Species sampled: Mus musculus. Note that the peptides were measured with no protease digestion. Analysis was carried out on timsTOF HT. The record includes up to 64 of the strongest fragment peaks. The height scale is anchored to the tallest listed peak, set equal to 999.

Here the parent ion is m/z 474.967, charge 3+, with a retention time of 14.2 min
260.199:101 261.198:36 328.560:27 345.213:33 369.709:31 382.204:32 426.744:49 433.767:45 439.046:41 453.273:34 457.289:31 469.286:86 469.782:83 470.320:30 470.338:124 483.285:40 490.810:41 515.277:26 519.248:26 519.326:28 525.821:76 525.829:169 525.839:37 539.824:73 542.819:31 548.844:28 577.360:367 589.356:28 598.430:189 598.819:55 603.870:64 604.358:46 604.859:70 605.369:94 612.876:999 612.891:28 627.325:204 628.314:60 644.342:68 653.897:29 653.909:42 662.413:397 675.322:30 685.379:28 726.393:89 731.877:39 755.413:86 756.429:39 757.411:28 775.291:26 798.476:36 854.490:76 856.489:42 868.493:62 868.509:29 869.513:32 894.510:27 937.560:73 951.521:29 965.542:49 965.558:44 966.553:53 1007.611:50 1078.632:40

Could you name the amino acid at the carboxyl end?
Lysine (K)

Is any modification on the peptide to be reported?
None to report.

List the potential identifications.
VVAGGGRIDKPILK
Posterior probability: 99%

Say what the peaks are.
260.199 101 y2
261.198 36 n/a
328.560 27 n/a
345.213 33 n/a
369.709 31 n/a
382.204 32 n/a
426.744 49 n/a
433.767 45 n/a
439.046 41 n/a
453.273 34 n/a
457.289 31 n/a
469.286 86 p-NH3+++
469.782 83 n/a
470.320 30 n/a
470.338 124 y4
483.285 40 n/a
490.810 41 n/a
515.277 26 n/a
519.248 26 n/a
519.326 28 n/a
525.821 76 n/a
525.829 169 n/a
525.839 37 n/a
539.824 73 n/a
542.819 31 n/a
548.844 28 y10++
577.360 367 y11++
589.356 28 n/a
598.430 189 y5
598.819 55 n/a
603.870 64 y12-H2O++
604.358 46 y12-NH3++
604.859 70 n/a
605.369 94 n/a
612.876 999 y12++
612.891 28 n/a
627.325 204 n/a
628.314 60 n/a
644.342 68 n/a
653.897 29 y13-NH3++
653.909 42 n/a
662.413 397 y13++
675.322 30 n/a
685.379 28 n/a
726.393 89 n/a
731.877 39 n/a
755.413 86 n/a
756.429 39 n/a
757.411 28 n/a
775.291 26 n/a
798.476 36 n/a
854.490 76 n/a
856.489 42 n/a
868.493 62 n/a
868.509 29 n/a
869.513 32 n/a
894.510 27 n/a
937.560 73 n/a
951.521 29 n/a
965.542 49 n/a
965.558 44 n/a
966.553 53 n/a
1007.611 50 n/a
1078.632 40 n/a